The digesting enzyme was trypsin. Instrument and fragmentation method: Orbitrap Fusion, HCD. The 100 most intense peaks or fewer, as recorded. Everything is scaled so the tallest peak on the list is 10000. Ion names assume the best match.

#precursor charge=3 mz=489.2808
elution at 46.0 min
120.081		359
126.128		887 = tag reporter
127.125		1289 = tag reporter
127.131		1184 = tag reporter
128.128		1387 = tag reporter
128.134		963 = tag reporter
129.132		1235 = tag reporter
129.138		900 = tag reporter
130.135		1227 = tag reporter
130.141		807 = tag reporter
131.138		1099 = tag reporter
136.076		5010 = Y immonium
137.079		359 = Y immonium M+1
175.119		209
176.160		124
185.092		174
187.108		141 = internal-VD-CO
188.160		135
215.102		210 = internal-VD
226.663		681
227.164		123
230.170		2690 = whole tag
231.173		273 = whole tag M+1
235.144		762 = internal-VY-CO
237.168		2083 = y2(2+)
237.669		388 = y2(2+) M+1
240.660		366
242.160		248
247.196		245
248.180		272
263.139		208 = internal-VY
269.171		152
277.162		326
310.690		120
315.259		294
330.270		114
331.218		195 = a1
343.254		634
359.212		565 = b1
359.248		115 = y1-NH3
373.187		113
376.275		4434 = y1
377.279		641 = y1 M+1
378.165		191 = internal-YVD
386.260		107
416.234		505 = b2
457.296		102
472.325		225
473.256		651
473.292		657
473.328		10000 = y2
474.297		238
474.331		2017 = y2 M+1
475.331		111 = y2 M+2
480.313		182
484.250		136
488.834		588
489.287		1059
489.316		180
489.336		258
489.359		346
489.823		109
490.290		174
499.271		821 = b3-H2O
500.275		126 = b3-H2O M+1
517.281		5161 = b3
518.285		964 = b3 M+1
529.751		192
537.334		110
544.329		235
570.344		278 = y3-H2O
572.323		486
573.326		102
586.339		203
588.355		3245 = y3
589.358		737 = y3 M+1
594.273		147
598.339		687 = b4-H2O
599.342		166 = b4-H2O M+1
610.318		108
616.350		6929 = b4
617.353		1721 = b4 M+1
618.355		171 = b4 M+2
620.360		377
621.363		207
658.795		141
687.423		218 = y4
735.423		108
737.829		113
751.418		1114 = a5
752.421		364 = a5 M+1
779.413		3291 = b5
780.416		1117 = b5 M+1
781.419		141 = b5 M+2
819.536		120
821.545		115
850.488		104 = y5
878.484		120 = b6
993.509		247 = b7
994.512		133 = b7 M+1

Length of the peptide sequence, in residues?
Residue count: 9.

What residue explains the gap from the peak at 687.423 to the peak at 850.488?
Gap 163.065: tyrosine (Y), residue mass 163.063.

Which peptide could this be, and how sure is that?
[TMT6plex]-EGTVYVDPK[TMT6plex] (confident, 99%)

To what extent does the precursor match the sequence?
With a calculated m/z of 489.2816, the error comes to -1.6 ppm.

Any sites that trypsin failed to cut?
It has none.